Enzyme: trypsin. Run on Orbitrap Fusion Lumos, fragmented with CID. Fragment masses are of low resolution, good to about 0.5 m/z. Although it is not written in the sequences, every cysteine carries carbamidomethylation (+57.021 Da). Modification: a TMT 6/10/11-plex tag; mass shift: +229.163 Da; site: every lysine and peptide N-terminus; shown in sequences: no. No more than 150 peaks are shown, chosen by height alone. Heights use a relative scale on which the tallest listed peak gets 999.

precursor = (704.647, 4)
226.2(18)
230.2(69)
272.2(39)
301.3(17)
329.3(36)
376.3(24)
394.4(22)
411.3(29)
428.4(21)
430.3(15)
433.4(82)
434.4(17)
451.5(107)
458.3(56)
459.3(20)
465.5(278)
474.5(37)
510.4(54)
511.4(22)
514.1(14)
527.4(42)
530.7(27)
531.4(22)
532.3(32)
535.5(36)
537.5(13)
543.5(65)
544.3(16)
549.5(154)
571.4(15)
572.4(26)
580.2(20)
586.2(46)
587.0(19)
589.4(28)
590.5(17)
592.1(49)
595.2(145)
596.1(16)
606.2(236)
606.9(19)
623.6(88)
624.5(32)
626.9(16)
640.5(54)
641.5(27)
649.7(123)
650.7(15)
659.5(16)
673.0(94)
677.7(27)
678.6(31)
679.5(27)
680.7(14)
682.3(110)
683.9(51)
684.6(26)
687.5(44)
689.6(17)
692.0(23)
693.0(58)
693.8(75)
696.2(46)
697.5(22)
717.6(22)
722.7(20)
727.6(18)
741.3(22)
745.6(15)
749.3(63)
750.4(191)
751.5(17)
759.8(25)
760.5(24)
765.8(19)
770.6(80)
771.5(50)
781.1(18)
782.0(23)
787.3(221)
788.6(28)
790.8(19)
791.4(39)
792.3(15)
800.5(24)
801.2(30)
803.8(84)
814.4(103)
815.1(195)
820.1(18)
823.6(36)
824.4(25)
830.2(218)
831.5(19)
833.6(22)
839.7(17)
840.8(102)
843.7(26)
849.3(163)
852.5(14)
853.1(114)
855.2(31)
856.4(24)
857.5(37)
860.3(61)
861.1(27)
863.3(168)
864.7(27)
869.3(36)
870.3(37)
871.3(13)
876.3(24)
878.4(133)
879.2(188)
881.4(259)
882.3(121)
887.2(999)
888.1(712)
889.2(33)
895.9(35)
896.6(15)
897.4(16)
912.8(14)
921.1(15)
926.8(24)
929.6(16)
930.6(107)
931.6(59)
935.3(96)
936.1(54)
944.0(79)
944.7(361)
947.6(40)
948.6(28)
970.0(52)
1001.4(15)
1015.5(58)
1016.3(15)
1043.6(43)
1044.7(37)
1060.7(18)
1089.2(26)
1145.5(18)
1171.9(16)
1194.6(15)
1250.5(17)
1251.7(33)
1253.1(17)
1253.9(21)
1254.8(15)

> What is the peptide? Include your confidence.
VENKPALSSNEQLCFLVRPR
Confidence in the match: 99%
Not ruled out: n/a

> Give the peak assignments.
272.2 y2+; 329.3 b1+; 428.4 y3+; 458.3 b2+; 459.3 b2+ 13C; 465.5 b4++; 527.4 y4+; 549.5 b6++; 572.4 b3+; 595.2 y9++; 606.2 b7++; 649.7 b8++; 750.4 b10++; 770.6 y6-NH3+; 771.5 y6-NH3+ 13C; 803.8 y13++; 814.4 b11++; 830.2 y19+++; 878.4 b12++; 881.4 b19+++; 930.6 y7-NH3+; 931.6 y7-NH3+ 13C; 935.3 b13++ or y16-H2O++; 947.6 y7+; 948.6 y7+ 13C